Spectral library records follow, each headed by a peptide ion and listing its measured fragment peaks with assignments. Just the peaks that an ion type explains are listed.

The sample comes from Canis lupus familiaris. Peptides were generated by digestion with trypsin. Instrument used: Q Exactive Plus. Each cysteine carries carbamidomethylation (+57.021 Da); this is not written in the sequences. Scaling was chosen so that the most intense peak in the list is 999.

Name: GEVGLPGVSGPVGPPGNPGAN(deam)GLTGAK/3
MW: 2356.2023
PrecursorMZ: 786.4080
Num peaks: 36
171.1126 52 int. GL
187.0714 212 b2
242.1142 51 int. SGP
244.0934 73 int. GAN(deam)
252.1341 76 int. GPP
254.1494 114 int. PGV
269.1247 69 int. PGN
275.1711 89 y3
286.1393 134 b3
311.1713 72 int. GPVG
315.1667 45 a4
329.1821 57 int. GLTG
341.1448 71 int. PGAN(deam)
341.1826 117 int. PGVS
343.1608 172 b4
357.1774 106 int. AN(deam)GL
366.1771 157 int. PPGN
376.2189 148 y4
398.2059 94 int. PGVSG
423.1980 116 int. PGNPG
428.2503 183 a5
456.2457 95 b5
495.2596 53 int. PGVSGP
546.3237 296 y6
661.3518 250 y7
732.3862 101 y8
781.3992 41 y18^2+
789.4119 170 y9
886.4633 999 y10
1000.5056 62 y11
1057.5350 72 y12
1106.5842 40 b13
1154.5802 266 y13
1251.6334 643 y14
1308.6538 177 y15
1901.9763 86 y22
How sure: 99%